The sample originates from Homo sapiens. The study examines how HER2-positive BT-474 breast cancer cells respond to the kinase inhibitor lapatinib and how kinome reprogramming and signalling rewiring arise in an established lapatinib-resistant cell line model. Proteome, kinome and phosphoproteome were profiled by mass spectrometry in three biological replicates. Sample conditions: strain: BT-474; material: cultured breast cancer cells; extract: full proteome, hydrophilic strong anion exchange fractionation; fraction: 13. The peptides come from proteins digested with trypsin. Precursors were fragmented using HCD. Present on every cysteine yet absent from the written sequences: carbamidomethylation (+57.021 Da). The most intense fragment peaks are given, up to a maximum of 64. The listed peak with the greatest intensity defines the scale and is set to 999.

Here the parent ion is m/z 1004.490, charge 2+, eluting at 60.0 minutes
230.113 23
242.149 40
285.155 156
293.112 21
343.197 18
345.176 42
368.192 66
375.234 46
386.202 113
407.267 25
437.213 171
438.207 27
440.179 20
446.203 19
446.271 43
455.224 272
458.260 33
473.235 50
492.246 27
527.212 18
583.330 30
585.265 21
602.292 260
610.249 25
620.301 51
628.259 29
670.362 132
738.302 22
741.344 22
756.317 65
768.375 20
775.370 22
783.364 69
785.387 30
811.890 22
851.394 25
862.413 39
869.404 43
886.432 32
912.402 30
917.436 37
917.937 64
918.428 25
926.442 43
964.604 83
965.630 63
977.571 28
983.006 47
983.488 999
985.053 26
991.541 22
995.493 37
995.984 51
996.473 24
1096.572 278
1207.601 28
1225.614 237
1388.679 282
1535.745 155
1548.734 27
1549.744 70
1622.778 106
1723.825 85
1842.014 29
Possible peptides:
1. (carb)-IQTSFYELPTDSHASLR: 99%
PTMs: carbamylation on the N-terminus | Monoisotopic mass: 2006.9698 Da | Source protein: Transportin-3 (TNPO3, Q9Y5L0) | Observed mass: 2006.965 Da | Order not shown by the fragments: S15-L16
Peak labels: 230.113 [internal-QT] | 285.155 [b2] | 293.112 [internal-YE] | 368.192 [b3-H2O] | 375.234 [y3] | 386.202 [b3] | 440.179 [internal-FYE] | 446.271 [y4] | 455.224 [b4-H2O] | 473.235 [b4] | 492.246 [y9++] | 527.212 [internal-SFYE] | 583.330 [y5] | 602.292 [b5-H2O] | 620.301 [b5] | 670.362 [y6] | 768.375 [y13++] | 783.364 [b6] | 785.387 [y7] | 811.890 [y14++] | 862.413 [y15++] | 869.404 [y8-NH3] | 886.432 [y8] | 912.402 [b7] | 917.436 [b16++] | 917.937 [y16-NH3++] | 926.442 [y16++] | 983.488 [y9] | 995.493 [precursor-H2O++] | 995.984 [precursor-NH3++] | 1096.572 [y10] | 1207.601 [y11-H2O] | 1225.614 [y11] | 1388.679 [y12] | 1535.745 [y13] | 1622.778 [y14] | 1723.825 [y15]